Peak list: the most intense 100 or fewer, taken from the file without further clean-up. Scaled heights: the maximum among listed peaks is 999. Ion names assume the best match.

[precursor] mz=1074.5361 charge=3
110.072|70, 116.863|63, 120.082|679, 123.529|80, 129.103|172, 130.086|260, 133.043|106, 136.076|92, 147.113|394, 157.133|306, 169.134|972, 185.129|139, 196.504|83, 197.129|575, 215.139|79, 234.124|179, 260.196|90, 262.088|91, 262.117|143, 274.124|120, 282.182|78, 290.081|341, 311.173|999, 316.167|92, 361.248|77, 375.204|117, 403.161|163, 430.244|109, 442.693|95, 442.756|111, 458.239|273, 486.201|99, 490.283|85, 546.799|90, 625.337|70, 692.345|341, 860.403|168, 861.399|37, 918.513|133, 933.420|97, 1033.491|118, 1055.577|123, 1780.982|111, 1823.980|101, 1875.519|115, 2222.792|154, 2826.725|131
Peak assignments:
147.113	y1
260.196	y2
361.248	y3
490.283	y4
692.345	y6
918.513	y8
1055.577	y9
185.129	b2
282.182	b3
129.103	y1-H2O
130.086	y1-NH3
625.337	b6-NH3
157.133	a2
311.173	internal PVN
375.204	internal NFL
458.239	internal PVNF
110.072	immonium H
120.082	immonium F
133.043	immonium C(cam)
Plausible peptides:
- ALPVNFLC(cam)EITADDFFANQHLISDETIK	90%
PTMs: carbamidomethylation on C8
Molecular formula: C145H221N35O46S
Calculated monoisotopic mass: 3220.5751 Da
Explained intensity: 49%
Bond coverage: 9 of 27
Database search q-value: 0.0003

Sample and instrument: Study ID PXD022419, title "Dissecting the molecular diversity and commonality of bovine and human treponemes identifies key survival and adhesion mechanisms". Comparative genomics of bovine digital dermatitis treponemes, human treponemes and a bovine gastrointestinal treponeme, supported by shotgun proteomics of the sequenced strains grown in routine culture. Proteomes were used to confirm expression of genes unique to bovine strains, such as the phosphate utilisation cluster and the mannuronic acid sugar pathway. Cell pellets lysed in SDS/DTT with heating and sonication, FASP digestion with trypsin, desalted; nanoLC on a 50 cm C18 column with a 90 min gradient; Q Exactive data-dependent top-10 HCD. Digestion: trypsin. Data were collected on Q Exactive.